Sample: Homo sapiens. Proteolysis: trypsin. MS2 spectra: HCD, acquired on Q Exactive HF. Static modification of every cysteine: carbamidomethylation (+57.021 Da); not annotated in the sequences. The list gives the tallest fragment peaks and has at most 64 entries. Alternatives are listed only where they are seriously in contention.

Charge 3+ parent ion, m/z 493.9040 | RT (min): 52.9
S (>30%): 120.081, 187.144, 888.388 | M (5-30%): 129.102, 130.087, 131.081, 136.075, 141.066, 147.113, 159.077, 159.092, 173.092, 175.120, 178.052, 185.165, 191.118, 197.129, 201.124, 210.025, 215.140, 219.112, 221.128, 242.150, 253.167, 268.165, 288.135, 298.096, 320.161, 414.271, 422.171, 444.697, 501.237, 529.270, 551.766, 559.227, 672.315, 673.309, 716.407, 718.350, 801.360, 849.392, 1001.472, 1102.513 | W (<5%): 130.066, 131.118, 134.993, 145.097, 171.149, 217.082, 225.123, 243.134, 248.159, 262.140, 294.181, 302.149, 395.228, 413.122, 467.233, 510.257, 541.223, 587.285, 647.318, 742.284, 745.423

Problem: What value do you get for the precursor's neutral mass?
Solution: 1478.690 Da, calculated as (m/z − 1.00728) × 3.

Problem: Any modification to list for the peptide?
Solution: Yes, the peptide carries oxidation on M1.

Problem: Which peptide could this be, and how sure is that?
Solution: {"M[Oxidation]QELLMAHDFTK": "85%", "MQELLM[Oxidation]AHDFTK": "10%"}

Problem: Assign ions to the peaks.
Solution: immonium F 120.081, y1-H2O 129.102, y1-NH3 130.087, y1 147.113, y2 248.159, y3 395.228, y4 510.257, y5 647.318, y6 718.350, y7 849.392
Likely also present: GTFATLSELHCDK, charge 3, m/z 493.57; its peaks: b2 159.077, y2 262.140, y3 422.171, y4 559.227, y5 672.315, y6 801.360, y7 888.388, y8 1001.472, y9 1102.513